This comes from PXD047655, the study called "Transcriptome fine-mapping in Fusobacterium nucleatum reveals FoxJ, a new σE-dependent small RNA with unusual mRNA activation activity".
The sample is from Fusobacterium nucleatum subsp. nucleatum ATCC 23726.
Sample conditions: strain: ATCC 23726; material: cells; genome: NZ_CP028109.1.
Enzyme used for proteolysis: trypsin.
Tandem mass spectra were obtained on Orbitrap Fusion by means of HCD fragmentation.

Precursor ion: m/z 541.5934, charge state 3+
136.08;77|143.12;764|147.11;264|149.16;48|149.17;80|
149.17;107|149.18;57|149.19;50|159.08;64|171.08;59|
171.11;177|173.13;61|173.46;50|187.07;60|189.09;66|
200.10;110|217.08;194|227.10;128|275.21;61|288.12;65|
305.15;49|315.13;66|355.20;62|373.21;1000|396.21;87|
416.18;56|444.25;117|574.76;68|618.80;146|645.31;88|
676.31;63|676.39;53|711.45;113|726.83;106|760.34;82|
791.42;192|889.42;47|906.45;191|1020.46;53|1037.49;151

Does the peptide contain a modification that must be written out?
No, none.

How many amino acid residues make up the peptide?
Its length is 14 residues.

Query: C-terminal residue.
K, that is, lysine.

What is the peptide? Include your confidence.
GLTDAQMDDRMNKK 0.99

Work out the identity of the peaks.
147.11 y1 +K
275.21 y2 +K
676.39 y5 +RMN
791.42 y6 +D
396.21 y6^2
906.45 y7 +D
1037.49 y8 +M
618.80 y10^2 +AQ
676.31 y11^2 +D
726.83 y12^2 +T
171.11 b2 +GL
889.42 y7-17
1020.46 y8-17
574.76 y9-17^2
143.12 a2
159.08 int(DA-28)
187.07 int(DA)
189.09 int(TD-28)
200.10 int(AQ)
217.08 int(TD)
288.12 int(TDA)
315.13 int(DAQ)
416.18 int(TDAQ)

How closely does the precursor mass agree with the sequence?
That is an error of +1.9 ppm, since the calculated m/z is 541.5924.

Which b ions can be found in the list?
b2.

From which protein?
Acetate kinase (ackA, Q8RED7), residues 258 to 271.

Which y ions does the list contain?
y1, y2, y5, y6, y7, y8, y10, y11 and y12.